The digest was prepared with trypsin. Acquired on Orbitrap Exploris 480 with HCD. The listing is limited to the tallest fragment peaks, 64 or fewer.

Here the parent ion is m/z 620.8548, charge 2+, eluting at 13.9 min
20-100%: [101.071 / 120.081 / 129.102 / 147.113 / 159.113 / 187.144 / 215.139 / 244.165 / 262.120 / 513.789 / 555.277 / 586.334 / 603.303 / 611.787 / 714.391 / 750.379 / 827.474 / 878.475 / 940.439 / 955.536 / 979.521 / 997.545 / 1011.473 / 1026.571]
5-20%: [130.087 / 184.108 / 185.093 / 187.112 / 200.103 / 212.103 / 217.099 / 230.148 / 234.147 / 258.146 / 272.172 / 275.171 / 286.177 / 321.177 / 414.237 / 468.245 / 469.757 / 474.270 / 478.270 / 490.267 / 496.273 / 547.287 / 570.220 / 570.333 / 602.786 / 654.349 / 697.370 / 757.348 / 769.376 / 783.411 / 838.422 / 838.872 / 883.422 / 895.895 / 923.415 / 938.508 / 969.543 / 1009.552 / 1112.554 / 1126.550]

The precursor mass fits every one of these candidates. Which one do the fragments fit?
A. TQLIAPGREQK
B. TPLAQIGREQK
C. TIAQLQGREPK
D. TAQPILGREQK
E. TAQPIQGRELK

TIAQLQGREPK, listed as C. b and y ions matched to peaks: 4 for A, 3 for B, 14 for C, 3 for D and 2 for E.

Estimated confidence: confident
Fragment annotation:
* 187.144 = a2
* 1026.571 = y9
* 513.789 = y9²⁺
* 827.474 = y7
* 129.102 = y1-H2O
* 714.391 = y6
* 215.139 = b2
* 997.545 = b9
* 244.165 = y2
* 955.536 = y8
* 586.334 = y5
* 147.113 = y1
* 101.071 = imm Q
* 414.237 = b4
* 200.103 = int AQ
* 478.270 = y8²⁺
* 490.267 = b9-H2O²⁺
* 1009.552 = y9-NH3
* 286.177 = b3
* 130.087 = y1-NH3
* 469.757 = y8-NH3²⁺
* 570.333 = y10²⁺
* 938.508 = y8-NH3
* 969.543 = a9
* 697.370 = y6-NH3